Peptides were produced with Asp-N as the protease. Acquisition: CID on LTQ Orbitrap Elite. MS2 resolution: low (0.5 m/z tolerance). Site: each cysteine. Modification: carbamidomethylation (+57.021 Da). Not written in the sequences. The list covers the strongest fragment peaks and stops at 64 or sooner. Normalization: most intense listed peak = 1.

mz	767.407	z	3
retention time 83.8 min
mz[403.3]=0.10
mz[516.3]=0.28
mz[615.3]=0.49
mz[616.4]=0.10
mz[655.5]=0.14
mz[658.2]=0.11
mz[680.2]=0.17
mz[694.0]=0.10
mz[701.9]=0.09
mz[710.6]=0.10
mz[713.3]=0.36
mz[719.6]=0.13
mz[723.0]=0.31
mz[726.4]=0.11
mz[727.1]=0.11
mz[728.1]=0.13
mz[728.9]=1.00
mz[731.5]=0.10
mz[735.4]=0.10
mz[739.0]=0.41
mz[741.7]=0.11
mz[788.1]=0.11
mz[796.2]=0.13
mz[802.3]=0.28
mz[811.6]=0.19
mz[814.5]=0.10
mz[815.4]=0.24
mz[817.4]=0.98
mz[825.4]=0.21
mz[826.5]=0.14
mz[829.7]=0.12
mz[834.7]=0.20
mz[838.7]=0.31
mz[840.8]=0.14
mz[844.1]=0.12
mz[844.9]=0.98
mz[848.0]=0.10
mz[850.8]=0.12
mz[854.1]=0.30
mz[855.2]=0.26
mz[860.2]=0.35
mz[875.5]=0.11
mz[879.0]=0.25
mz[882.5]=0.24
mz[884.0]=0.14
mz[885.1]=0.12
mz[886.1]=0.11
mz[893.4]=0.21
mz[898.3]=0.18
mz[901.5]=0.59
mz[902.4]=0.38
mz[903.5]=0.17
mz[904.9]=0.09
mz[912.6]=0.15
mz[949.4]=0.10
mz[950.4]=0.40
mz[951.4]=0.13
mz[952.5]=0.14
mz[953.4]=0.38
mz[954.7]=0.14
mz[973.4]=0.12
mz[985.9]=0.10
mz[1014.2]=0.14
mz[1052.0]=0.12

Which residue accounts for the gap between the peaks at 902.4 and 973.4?
Gap of 71.0 observed, consistent with residue mass 71.0 for alanine (A).

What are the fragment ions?
403.3 y3, 516.3 y4, 615.3 y5, 815.4 y7, 902.4 y8, 973.4 y9, 658.2 y14^2+, 788.1 y16^2+, 726.4 b8, 825.4 b9, 893.4 b20^2+, 949.4 b21^2+, 1014.2 b22^2+, 616.4 y5 isotope, 826.5 b9 isotope, 903.5 y8 isotope

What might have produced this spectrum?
{"DAKIGVAAVCNGGGGASSIVIERV": "99%"}

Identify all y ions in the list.
y3, y4, y5, y7, y8, y9, y14 and y16.